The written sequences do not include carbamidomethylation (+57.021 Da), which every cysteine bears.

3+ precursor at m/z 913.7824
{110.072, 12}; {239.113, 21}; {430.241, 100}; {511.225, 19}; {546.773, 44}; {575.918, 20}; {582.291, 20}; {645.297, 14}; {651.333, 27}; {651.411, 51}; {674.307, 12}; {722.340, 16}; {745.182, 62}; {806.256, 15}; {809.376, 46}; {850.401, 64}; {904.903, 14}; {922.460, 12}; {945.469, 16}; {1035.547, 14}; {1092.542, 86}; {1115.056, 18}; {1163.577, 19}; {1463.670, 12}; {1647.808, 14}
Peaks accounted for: y4 at 430.241 | y6 at 674.307 | y10 at 1092.542 | y10 2+ at 546.773 | y11 at 1163.577 | y11 2+ at 582.291 | y18 2+ at 945.469 | y21 2+ at 1115.056 | b2 at 239.113 | b5 at 511.225 | b8 at 850.401 | b14 at 1463.670 | b16 at 1647.808 | imm. H at 110.072
Candidate: HTSANPELPSQTEAIAPLAHEDPSAR (good, 90%)
Mods: none
Chemical formula: C116H183N35O42
Monoisotopic mass: 2738.3260 Da
Mass error: -0.2 ppm
Bond coverage: 8 of 25

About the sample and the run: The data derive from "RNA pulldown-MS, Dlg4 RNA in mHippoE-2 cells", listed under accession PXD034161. The analysed material came from Mus musculus. Cleaved with trypsin. The mass spectrometer was Q Exactive HF.